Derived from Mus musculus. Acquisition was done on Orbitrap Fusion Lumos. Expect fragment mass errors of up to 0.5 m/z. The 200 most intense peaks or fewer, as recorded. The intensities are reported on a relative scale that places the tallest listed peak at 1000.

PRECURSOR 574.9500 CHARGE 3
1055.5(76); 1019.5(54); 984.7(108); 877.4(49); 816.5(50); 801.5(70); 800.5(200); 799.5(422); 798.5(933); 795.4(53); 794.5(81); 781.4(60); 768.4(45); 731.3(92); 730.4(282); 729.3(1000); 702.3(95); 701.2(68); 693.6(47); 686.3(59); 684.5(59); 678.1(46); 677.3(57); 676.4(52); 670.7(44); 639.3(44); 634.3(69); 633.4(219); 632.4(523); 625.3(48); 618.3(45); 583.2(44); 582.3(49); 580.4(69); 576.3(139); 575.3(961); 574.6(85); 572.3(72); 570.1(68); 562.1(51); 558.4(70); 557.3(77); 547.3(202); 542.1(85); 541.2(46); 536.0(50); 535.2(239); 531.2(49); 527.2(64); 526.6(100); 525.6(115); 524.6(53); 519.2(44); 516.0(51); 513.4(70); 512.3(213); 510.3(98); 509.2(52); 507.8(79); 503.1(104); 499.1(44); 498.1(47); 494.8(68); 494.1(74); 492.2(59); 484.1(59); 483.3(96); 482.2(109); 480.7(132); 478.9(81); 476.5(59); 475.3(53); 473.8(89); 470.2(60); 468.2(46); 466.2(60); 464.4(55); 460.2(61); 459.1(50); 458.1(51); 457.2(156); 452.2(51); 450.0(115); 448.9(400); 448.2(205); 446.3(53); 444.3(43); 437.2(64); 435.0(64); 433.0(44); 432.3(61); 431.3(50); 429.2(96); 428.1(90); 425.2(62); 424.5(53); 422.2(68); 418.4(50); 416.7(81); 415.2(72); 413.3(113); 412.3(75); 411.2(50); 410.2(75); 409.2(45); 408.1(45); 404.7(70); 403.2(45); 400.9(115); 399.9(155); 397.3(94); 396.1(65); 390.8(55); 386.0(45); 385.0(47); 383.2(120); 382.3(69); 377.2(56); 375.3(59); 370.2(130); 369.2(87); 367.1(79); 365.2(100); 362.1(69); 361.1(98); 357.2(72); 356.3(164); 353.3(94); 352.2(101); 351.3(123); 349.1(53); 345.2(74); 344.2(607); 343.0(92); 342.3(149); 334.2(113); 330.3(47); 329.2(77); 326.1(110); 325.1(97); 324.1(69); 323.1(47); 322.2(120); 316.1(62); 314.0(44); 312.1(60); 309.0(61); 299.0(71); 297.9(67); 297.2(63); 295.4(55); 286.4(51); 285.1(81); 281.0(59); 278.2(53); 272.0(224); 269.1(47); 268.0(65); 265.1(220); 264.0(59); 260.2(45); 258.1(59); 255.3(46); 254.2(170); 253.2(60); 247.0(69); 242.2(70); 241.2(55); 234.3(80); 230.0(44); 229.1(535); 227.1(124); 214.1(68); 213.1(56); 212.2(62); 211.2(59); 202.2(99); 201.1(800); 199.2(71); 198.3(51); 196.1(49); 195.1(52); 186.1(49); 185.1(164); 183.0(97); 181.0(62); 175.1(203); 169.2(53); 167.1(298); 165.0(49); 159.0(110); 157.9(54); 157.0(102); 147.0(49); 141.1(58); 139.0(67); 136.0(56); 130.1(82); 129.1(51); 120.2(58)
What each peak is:
175.1 → y1 +R
361.1 → y3 +VS
448.2 → y4 +S
535.2 → y5 +S
632.4 → y6 +P
448.9 → y8 2+ +PS(ph)
229.1 → b2 +DL
344.2 → b3 +D
457.2 → b4 +L
326.1 → b3-H2O
201.1 → a2
458.1 → b4 13C
536.0 → y5 13C
633.4 → y6 13C
Ranked matches:
1. DLDLLASVPS(ph)PSSVSR	0.98
Molecular formula: C70H120N19O29P | Theoretical neutral mass: 1721.8237 Da | Intensity explained: 19% | Backbone bonds with an ion: 9 of 15 | From protein: Stromal membrane-associated protein 2 (Smap2, Q7TN29) | Protein positions: 210-225 | Protein's organism: Mus musculus | Residues whose order the peaks leave open: D1-L2, L5-V8, P9-S10, V14-S15